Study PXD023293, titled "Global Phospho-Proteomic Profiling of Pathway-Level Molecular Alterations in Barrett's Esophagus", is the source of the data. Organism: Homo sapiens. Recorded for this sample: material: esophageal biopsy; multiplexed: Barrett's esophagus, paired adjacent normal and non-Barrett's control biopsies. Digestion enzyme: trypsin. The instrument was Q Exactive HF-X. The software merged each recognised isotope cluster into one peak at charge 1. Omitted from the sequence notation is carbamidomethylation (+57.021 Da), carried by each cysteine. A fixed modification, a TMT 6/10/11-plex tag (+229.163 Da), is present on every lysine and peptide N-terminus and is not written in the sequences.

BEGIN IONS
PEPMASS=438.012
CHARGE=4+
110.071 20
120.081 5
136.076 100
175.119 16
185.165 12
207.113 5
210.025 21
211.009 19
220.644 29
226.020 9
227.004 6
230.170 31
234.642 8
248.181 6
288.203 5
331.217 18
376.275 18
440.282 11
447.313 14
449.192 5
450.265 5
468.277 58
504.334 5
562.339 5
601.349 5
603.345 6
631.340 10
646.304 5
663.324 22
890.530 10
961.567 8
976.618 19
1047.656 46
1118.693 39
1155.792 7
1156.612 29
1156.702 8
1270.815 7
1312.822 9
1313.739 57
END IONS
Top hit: THYAAGKDAK
ID confidence: firm
Modified residues: only the fixed ones; Elemental formula: C70[13C]12H132N17[15N]3O21; Theoretical neutral mass: 1748.0190 Da; Matched intensity: 58%; Bond coverage: 8 of 9; Source protein: Dehydrogenase/reductase SDR family member 9 (DHRS9, Q9BPW9); Location: 279-288; Taxon: Homo sapiens
Peak annotations: imm. H 110.071; imm. Y 136.076; tag ion 230.170; b2^2+ 234.642; b1 331.217; y1 376.275; a2 440.282; y2 447.313; b2-18 450.265; b2 468.277; y3 562.339; int(AGKD) 601.349; a3 603.345; b3 631.340; y5 976.618; y6 1047.656; y7 1118.693